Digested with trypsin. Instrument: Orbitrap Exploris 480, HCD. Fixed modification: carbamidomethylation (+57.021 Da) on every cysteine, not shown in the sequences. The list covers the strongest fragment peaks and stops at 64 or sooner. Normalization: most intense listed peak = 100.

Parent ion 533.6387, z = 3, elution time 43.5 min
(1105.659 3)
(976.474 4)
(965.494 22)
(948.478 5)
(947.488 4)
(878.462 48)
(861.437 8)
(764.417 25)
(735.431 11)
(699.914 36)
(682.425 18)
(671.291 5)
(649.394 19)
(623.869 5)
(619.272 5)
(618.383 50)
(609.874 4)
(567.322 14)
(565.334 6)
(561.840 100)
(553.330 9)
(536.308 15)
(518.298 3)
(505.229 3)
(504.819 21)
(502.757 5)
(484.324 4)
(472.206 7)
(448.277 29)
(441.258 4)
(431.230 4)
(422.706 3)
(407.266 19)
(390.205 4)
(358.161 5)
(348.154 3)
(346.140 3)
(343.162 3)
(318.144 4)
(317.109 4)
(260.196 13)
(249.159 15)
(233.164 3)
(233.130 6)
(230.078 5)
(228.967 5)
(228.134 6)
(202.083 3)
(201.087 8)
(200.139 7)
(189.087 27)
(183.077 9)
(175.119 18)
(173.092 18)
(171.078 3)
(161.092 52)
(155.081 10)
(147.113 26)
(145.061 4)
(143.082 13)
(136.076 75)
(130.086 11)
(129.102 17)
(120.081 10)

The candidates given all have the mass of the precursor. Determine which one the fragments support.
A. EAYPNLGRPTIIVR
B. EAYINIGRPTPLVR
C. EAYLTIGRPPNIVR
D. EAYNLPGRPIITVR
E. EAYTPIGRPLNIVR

Result: B, EAYINIGRPTPLVR. Matched b and y ions per candidate: 5 for A, 10 for B, 6 for C, 6 for D and 5 for E.

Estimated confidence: near certain
Explained peaks: 136.08 = imm. Y | 173.09 = a2 | 175.12 = y1 | 183.08 = b2-H2O | 200.14 = internal IN-CO | 201.09 = b2 | 228.13 = internal IN | 346.14 = b3-H2O | 441.26 = internal NIGR | 448.28 = y8 2+ | 484.32 = y4 | 504.82 = y9 2+ | 553.33 = y10-NH3 2+ | 561.84 = y10 2+ | 609.87 = y11-NH3 2+ | 618.38 = y11 2+ | 682.43 = y6 | 699.91 = y12 2+ | 735.43 = y13 2+
Probable second peptide in the scan: TSNDLEFLK/2 at m/z 533.77, with 147.11 = y1 | 189.09 = b2 | 260.20 = y2 | 407.27 = y3 | 536.31 = y4 | 649.39 = y5 | 764.42 = y6 | 878.46 = y7 | 965.49 = y8